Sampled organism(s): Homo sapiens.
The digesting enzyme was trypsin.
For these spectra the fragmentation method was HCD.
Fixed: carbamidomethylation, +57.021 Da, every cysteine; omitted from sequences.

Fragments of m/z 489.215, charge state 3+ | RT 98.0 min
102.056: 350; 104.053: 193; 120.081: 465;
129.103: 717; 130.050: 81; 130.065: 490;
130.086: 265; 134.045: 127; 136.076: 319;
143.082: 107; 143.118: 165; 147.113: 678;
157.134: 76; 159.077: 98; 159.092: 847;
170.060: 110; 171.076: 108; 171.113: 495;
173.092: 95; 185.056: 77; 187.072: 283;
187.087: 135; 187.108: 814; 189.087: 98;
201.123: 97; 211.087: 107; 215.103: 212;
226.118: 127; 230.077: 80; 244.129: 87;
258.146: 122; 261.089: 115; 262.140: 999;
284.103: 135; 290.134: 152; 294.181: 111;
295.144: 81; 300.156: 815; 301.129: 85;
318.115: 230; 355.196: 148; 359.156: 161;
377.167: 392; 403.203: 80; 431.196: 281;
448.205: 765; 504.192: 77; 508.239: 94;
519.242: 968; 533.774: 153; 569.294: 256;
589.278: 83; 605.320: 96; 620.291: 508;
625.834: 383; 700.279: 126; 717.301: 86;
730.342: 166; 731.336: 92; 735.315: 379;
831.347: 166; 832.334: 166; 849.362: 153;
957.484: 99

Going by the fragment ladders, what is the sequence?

Neutral precursor mass: 1464.623 Da, from m/z 489.215 at charge 3+.

Reading from the C-terminal end, the y series starts at water plus a proton (19.018):
y1 147.113: +128.095 = K
y2 262.140: +115.027 = D
y3 377.167: +115.027 = D
y4 448.205: +71.038 = A
y5 519.242: +71.037 = A
y6 620.291: +101.049 = T
y7 735.315: +115.024 = a gap consistent with D
y8 849.362: +114.047 = N
Mass difference, last y ion to MH+: 616.27 = an unread stretch

b series | from N-terminus | start H+ (1.007):
b2 171.113: +170.106 = possibly A + V, or G + L/I (order not shown)
b3 300.156: +129.043 = E
b4 431.196: +131.040 = M

From b 431.196, y 849.362 and the neutral mass: 186.08 = W

That gives (170.106 Da)EMWN(115.024 Da)TAADDK; these steps do not settle the rest.

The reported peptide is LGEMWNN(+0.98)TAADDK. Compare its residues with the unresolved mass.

170.106 = LG (calculated 170.106)
115.024 = N(+0.98) (calculated 115.027)
The whole peptide comes to 1464.619 Da, against 1464.623 measured.

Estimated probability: 98%
What each peak is:
| m/z | ion |
|---|---|
| 147.113 | y1 |
| 262.140 | y2 |
| 377.167 | y3 |
| 189.087 | y3²⁺ |
| 448.205 | y4 |
| 519.242 | y5 |
| 620.291 | y6 |
| 735.315 | y7 |
| 849.362 | y8 |
| 171.113 | b2 |
| 300.156 | b3 |
| 431.196 | b4 |
| 129.103 | y1-H2O |
| 130.086 | y1-NH3 |
| 244.129 | y2-H2O |
| 359.156 | y3-H2O |
| 717.301 | y7-H2O |
| 831.347 | y8-H2O |
| 832.334 | y8-NH3 |
| 143.118 | a2 |
| 403.203 | a4 |
| 143.082 | internal-AA |
| 159.077 | internal-GE-CO |
| 173.092 | internal-TA |
| 187.072 | internal-GE |
| 230.077 | internal-NN(+0.98) |
| 261.089 | internal-EM |
| 301.129 | internal-WN |
| 318.115 | internal-GEM |
| 504.192 | internal-GEMW |
| 102.056 | immonium E |
| 104.053 | immonium M |
| 159.092 | immonium W |